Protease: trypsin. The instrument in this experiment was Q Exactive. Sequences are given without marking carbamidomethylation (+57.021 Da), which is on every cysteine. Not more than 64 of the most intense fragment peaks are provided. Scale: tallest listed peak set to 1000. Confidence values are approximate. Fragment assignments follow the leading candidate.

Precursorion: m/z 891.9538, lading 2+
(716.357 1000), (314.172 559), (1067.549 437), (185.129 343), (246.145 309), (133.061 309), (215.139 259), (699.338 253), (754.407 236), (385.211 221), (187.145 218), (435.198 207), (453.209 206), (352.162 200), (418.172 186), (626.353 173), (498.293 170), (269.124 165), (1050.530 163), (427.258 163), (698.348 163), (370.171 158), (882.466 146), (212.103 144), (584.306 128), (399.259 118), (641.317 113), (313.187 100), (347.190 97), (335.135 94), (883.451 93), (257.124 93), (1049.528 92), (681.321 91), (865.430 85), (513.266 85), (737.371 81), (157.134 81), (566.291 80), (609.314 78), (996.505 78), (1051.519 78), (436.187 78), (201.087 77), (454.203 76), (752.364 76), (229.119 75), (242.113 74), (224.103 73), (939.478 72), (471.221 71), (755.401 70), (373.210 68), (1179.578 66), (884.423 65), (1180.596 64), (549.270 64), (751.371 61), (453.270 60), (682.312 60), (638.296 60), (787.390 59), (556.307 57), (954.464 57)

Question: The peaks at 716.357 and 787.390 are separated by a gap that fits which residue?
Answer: Spacing 71.033 -> alanine (A), residue mass 71.037.

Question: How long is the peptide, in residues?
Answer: 18 residues long.

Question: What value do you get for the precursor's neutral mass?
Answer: Computed: 1781.893 Da. Method: (m/z − 1.00728) × 2.

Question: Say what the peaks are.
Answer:
y1 133.061
y2 246.145
y3 347.190
y7 716.357
y8 787.390
b2 185.129
b3 314.172
b4 427.258
b5 498.293
b6 626.353
b7 754.407
b8 882.466
b9 939.478
b10 996.505
b11 1067.549
y2-17 229.119
y7-18 698.348
y7-17 699.338
y10-17 884.423
b6-17 609.314
b7-17 737.371
b8-17 865.430
b11-18 1049.528
b11-17 1050.530
a2 157.134
a4 399.259
parent-17^2 883.451
int. TL-28 187.145
int. AE 201.087
int. PN 212.103
int. TL 215.139
int. QQ 257.124
int. PNG 269.124
int. IAQ 313.187
int. PNGT 370.171
int. GTTL 373.210
int. AEIA 385.211
int. PNGTT 471.221
int. PNGTTL 584.306

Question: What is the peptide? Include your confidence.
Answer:
- LAEIAQQQGGAPNGTTLN 99%

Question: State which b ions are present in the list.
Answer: b2, b3, b4, b5, b6, b7, b8, b9, b10 and b11.

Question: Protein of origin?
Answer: Protein-export protein SecB (secB, Q2T1H2, Burkholderia thailandensis), residues 140 to 157.

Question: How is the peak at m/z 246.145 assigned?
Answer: For m/z 246.145, the assignment is y2: the last 2 residues (LN), charge 1+.

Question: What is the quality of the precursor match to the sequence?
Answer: The m/z calculates to 891.9527, so the error is +1.3 ppm.